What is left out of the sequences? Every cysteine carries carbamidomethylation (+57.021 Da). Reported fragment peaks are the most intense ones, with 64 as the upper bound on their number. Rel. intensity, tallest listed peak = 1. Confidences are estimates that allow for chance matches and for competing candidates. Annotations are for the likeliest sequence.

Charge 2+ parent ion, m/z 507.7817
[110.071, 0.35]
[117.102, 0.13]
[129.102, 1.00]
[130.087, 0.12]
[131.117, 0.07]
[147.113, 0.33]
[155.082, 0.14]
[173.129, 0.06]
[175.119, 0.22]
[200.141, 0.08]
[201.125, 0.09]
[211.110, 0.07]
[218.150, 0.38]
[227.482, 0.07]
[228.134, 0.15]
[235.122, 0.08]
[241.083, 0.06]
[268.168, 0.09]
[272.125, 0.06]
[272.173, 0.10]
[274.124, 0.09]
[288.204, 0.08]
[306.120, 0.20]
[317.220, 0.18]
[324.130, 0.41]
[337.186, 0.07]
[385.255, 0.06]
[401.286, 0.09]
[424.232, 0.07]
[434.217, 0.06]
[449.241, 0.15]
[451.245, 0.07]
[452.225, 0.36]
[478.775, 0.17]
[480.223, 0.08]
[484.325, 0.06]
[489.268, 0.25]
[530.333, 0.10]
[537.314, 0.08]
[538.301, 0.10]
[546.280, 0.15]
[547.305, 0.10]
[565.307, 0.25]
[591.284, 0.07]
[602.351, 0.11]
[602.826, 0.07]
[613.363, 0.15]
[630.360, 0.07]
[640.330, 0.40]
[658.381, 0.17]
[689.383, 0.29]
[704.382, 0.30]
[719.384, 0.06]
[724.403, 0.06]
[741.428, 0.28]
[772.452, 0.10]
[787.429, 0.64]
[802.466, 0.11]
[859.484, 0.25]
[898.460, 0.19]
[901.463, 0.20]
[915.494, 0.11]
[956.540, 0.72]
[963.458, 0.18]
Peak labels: y(1) +R at 175.12 | y(2) +L at 288.20 | y(3) +L at 401.29 | y(4) +E at 530.33 | y(5) +Q at 658.38 | y(6) +E at 787.43 | y(7) +Q at 915.49 | b(2) +VQ at 228.13 | y(7)-NH3 at 898.46 | y(7)-H2O 2+ at 449.24 | b(2)-NH3 at 211.11 | a(2) at 200.14
Matches:
  VQEQELLR 99%
Modifications: none | Calculated mass: 1013.5506 Da | Mass error: -1.7 ppm | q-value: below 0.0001 | From protein: Desmoplakin (DSP, E1BKT9) | Protein's organism: Bos taurus

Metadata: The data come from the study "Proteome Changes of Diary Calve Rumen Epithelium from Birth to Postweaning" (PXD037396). Sample source (organism): Bos taurus. Conditions of this sample: strain: Holstein; material: rumen epithelium. The proteins had been digested by trypsin. Acquisition: HCD on Q Exactive HF.